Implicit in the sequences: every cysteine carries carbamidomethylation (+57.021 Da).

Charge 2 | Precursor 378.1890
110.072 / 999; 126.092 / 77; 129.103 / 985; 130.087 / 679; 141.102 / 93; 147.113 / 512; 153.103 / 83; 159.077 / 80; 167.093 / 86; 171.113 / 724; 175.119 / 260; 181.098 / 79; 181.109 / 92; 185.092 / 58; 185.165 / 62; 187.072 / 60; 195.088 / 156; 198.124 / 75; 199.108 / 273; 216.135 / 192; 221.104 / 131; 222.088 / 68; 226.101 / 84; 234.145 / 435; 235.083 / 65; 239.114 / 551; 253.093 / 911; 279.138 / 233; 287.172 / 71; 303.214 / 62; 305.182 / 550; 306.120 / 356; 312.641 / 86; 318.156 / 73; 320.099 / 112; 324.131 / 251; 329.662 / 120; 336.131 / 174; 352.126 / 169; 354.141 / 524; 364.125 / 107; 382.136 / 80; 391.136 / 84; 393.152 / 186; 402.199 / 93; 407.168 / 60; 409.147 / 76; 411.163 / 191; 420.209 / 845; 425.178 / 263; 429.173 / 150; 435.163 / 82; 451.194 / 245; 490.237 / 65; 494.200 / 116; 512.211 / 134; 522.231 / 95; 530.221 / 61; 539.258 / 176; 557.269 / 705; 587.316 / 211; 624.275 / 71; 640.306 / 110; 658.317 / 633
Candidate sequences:
1. PTHDASK (99%)
Calculated monoisotopic mass: 754.3610 Da
Mass error: +3.3 ppm
Precursor neutral mass: 754.363 Da
Interpreted peaks:
- 110.072: immonium H
- 129.103: y1-H2O
- 253.093: internal-HD
- 420.209: y4
- 171.113: a2
- 557.269: y5
- 130.087: y1-NH3
- 658.317: y6
- 239.114: internal-TH
- 305.182: y3
- 354.141: internal-THD
- 147.113: y1
- 234.145: y2
- 199.108: b2
- 425.178: internal-THDA
- 324.131: internal-HDA
- 451.194: b4
- 279.138: y5 2+
- 216.135: y2-H2O
- 411.163: internal-HDAS
- 539.258: y5-H2O
- 336.131: internal-THD-H2O
- 221.104: internal-TH-H2O
- 329.662: y6 2+
- 640.306: y6-H2O
- 522.231: b5
- 402.199: y4-H2O
- 226.101: b4 2+
- 159.077: internal-AS
- 181.098: b2-H2O
- 318.156: b3-H2O
- 287.172: y3-H2O
- 187.072: internal-DA

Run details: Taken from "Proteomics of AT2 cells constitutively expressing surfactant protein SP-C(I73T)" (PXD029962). This sample is of Mus musculus origin. Recorded for this sample: strain: C57BL/6J; material: isolated lung alveolar type 2 cells; genotype: Sftpc I73T knock-in (I73T/CreERT). Enzyme used for proteolysis: trypsin. Acquired on Q Exactive HF with HCD.